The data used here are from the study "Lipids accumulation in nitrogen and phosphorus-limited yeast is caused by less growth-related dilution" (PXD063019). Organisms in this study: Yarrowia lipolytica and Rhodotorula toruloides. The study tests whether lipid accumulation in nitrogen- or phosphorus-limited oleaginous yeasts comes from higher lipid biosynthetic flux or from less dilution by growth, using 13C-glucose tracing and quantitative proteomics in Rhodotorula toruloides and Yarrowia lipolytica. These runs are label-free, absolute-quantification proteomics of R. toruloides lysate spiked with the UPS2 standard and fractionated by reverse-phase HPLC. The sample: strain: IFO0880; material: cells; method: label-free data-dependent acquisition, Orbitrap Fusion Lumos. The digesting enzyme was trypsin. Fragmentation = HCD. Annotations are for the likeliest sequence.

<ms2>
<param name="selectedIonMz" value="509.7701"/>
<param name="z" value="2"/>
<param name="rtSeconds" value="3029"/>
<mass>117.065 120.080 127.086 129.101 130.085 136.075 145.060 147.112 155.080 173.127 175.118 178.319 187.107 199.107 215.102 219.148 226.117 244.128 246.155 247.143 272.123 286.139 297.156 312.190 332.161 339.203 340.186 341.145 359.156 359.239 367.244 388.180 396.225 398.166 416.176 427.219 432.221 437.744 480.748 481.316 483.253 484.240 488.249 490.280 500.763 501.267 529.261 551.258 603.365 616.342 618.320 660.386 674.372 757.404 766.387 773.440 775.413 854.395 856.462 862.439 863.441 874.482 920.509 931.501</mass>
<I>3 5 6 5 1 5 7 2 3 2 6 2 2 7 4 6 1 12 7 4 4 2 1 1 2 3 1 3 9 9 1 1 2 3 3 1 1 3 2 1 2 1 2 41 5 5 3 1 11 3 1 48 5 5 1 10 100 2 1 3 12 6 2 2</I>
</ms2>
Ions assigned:
| m/z | ion |
|---|---|
| 175.118 | y1 +R |
| 246.155 | y2 +A |
| 359.239 | y3 +I |
| 490.280 | y4 +M |
| 603.365 | y5 +I |
| 660.386 | y6 +G |
| 775.413 | y7 +D |
| 874.482 | y8 +V |
| 437.744 | y8^2+ |
| 931.501 | y9 +G |
| 145.060 | b2 +SG |
| 244.128 | b3 +V |
| 359.156 | b4 +D |
| 416.176 | b5 +G |
| 529.261 | b6 +I |
| 757.404 | y7-H2O |
| 856.462 | y8-H2O |
| 226.117 | b3-H2O |
| 341.145 | b4-H2O |
| 398.166 | b5-H2O |
| 117.065 | a2 |
| 388.180 | a5 |
| 501.267 | a6 |
| 500.763 | precursor-H2O^2+ |
| 187.107 | int. VD-CO |
| 215.102 | int. VD |
| 272.123 | int. GVD |
| 286.139 | int. DGI |
Candidates:
- SGVDGIMIAR (near certain, 99%)
Modified residues: none; Calculated monoisotopic mass: 1017.5277 Da; Precursor mass error: -2.0 ppm; Share of listed intensity explained: 73%; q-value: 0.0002; Residues whose order the peaks leave open: none